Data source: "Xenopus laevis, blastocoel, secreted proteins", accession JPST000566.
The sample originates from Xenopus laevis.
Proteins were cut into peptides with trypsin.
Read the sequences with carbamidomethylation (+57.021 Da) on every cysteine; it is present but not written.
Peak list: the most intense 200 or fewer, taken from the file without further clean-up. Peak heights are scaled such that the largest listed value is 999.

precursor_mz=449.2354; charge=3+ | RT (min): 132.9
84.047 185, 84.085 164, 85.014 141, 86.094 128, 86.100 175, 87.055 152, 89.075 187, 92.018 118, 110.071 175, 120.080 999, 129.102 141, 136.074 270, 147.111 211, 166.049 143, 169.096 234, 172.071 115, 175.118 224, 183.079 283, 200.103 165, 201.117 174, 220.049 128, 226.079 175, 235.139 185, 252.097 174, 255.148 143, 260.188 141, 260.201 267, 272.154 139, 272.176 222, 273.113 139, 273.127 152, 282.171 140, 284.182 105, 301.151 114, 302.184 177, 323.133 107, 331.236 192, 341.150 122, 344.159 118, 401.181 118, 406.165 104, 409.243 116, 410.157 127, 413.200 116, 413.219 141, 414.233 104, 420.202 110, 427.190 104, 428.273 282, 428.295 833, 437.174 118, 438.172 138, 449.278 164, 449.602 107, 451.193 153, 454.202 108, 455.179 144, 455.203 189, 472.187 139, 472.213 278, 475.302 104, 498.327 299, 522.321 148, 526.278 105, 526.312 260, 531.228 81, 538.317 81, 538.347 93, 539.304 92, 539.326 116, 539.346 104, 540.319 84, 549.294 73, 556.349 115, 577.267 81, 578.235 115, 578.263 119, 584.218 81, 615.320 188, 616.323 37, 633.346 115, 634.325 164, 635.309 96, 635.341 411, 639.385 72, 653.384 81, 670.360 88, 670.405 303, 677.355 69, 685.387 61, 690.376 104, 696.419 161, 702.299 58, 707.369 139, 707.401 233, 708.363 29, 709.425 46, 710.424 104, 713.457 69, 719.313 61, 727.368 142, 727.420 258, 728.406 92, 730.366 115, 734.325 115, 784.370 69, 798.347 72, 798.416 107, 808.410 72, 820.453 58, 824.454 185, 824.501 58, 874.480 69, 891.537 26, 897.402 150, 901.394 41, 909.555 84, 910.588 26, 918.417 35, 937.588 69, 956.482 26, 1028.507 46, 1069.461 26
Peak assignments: 147.111 = y1+ +K, 260.201 = y2+ +L, 331.236 = y3+ +A, 428.295 = y4+ +P, 556.349 = y5+ +Q, 670.405 = y6+ +N, 727.420 = y7+ +G, 874.480 = y8+ +F, 200.103 = b2+ +AQ, 301.151 = b3+ +T, 472.213 = b5+ +GN, 918.417 = b9+, 129.102 = y1-H2O+, 539.326 = y5-NH3+, 653.384 = y6-NH3+, 1028.507 = y10-NH3+, 183.079 = b2-NH3+, 341.150 = b4-NH3+, 454.202 = b5-H2O+, 455.179 = b5-NH3+, 901.394 = b9-NH3+, 1069.461 = b11-NH3+, 401.181 = int QTGN, 84.047 = imm Q-NH3, 86.094 = imm L/I, 87.055 = imm N, 120.080 = imm F
Leading candidate: AQTGNFGNQPALK (0.99)
Modified residues: none
Chemical formula: C58H92N18O19
Monoisotopic mass: 1344.6786 Da
Share of listed intensity explained: 31%
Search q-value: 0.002
Source protein: Vitellogenin-A1 (LOC108714181, A0A1L8GLM1)
Residues: 1425-1437
Taxon: Xenopus laevis
Precursor neutral mass: 1344.684 Da
Order not shown by the fragments: A1-Q2, G4-N5